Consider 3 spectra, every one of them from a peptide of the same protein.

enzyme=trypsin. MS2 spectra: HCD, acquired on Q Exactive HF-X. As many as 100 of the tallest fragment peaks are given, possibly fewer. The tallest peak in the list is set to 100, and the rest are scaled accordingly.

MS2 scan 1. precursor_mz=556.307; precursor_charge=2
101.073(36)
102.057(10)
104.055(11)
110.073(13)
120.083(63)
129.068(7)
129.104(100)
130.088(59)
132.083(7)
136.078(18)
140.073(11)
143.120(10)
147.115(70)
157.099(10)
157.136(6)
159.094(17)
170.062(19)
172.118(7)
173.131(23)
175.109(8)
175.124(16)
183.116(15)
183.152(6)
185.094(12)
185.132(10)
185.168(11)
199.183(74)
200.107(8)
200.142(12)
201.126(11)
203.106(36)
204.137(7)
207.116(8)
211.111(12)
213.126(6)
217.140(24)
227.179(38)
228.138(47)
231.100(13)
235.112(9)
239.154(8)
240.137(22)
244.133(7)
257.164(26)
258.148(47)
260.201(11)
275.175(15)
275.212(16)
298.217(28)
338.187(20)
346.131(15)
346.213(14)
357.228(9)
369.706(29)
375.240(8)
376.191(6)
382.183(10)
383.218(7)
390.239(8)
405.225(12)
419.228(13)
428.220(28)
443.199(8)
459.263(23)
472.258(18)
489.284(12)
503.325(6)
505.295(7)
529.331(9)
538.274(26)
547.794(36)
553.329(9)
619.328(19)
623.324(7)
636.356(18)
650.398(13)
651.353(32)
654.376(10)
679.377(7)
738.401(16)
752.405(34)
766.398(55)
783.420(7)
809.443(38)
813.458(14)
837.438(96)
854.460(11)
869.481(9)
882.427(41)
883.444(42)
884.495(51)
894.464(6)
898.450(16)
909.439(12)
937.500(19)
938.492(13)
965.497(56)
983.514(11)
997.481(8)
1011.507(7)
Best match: SLRDFFAQK, probability 99%
Labelled peaks: Imm-Q (101.073), Imm-F (120.083), y1-H2O (129.104), y1-NH3 (130.088), y1 (147.115), a2 (173.131), b2-H2O (183.116), b2 (201.126), y2-H2O (257.164), y2-NH3 (258.148), y2 (275.175), y3 (346.213), b3 (357.228), b4 (472.258), p-NH3++ (547.794), b5 (619.328), y5-NH3 (623.324), a6 (738.401), b6 (766.398), a7 (809.443), b7 (837.438), y7-NH3 (894.464), a8 (937.500), b8 (965.497)
Likely interfering peptide: LLAYFIDKK/2 at m/z 555.84, with b2 (227.179), y2 (275.212), b3 (298.217), y3 (390.239), y4 (503.325), y5 (650.398), y6 (813.458), y7 (884.495)

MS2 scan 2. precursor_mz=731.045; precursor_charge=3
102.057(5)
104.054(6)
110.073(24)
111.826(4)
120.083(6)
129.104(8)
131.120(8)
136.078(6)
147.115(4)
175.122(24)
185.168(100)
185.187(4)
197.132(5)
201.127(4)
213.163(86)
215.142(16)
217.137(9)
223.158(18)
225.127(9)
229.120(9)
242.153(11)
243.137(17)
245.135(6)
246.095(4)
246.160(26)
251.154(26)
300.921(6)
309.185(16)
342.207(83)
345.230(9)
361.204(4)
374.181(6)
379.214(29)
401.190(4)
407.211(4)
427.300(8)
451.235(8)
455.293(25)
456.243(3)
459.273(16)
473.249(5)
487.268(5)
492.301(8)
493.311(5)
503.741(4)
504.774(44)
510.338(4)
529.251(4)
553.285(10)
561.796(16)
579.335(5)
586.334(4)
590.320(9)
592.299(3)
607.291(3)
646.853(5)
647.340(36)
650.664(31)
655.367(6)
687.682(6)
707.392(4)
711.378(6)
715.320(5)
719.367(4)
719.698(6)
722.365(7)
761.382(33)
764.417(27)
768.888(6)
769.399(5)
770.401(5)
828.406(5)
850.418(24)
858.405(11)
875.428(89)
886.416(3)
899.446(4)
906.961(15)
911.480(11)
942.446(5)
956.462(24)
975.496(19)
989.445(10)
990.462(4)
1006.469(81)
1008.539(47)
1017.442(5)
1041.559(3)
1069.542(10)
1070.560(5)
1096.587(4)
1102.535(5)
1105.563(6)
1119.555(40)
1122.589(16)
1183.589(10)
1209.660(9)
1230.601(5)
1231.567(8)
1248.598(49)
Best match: LQHLYDEGINPFGQKFER, probability 99%
Labelled peaks: Imm-E (102.057), Imm-H (110.073), Imm-F (120.083), Imm-Y (136.078), y1 (175.122), b2-NH3 (225.127), b2 (242.153), b3-H2O (361.204), b3 (379.214), y3 (451.235), y7++ (456.243), b4 (492.301), y8++ (504.774), int. HLYD (529.251), y9-NH3++ (553.285), y9++ (561.796), y4 (579.335), b10++ (592.299), y11++ (646.853), y16+++ (650.664), b5 (655.367), y5 (707.392), y12++ (711.378), y6 (764.417), y13++ (768.888), b6 (770.401), y14++ (850.418), b7 (899.446), y15++ (906.961), y7 (911.480), b8 (956.462), y16++ (975.496), y8 (1008.539), b9 (1069.542), y9-NH3 (1105.563), y9 (1122.589), b10 (1183.589)
Likely interfering peptide: LVELMNNGMNVAR/2 at m/z 730.88, with b2 (213.163), y2 (246.160), b3 (342.207), y3 (345.230), b4 (455.293), y4 (459.273), b5 (586.334), y5 (590.320), y6 (647.340), y7 (761.382), y8 (875.428), y9 (1006.469), y10 (1119.555), y11 (1248.598)

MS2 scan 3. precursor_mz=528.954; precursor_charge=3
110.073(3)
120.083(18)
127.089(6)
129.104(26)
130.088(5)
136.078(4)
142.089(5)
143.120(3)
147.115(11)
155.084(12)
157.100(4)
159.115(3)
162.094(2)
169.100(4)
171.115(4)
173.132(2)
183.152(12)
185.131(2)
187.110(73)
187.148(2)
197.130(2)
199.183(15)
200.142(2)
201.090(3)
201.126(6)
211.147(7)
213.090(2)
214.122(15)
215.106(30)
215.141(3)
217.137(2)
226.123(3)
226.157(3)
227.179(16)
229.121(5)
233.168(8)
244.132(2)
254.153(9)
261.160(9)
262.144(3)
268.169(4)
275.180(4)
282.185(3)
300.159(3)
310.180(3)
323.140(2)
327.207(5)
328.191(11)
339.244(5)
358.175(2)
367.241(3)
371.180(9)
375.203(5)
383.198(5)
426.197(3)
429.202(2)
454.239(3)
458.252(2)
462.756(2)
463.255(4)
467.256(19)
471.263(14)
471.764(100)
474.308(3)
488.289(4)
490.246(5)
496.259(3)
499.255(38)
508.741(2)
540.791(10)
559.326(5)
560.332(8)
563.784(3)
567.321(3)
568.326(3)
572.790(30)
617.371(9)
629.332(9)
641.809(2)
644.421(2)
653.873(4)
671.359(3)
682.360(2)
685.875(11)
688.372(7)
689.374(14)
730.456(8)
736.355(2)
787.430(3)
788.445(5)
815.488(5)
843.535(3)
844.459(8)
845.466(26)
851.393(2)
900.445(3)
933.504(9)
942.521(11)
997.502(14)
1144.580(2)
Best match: DVLLFPTM(+15.99)RPHDK, probability 99%
Labelled peaks: Imm-H (110.073), Imm-F (120.083), y1-H2O (129.104), y1-NH3 (130.088), y1 (147.115), a2 (187.110), b2 (215.106), y2-H2O (244.132), y2 (262.144), b3-H2O (310.180), b3 (328.191), y8-CH4SO++ (467.256), y8-H2O++ (490.246), y4 (496.259), y8++ (499.255), y9-CH4SO++ (540.791), y9-H2O++ (563.784), y9++ (572.790), y10++ (629.332), y11-CH4SO++ (653.873), y11++ (685.875), y7 (900.445), y8-CH4SO (933.504), y8 (997.502), y9 (1144.580)

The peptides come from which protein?
Lysine--tRNA ligase (lysS, A0A291BXU3, Brochothrix thermosphacta).

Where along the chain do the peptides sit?
LQHLYDEGINPFGQKFER (28-45), SLRDFFAQK (195-203), DVLLFPTMRPHDK (494-506).

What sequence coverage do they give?
40 of the 506 residues, or 8%.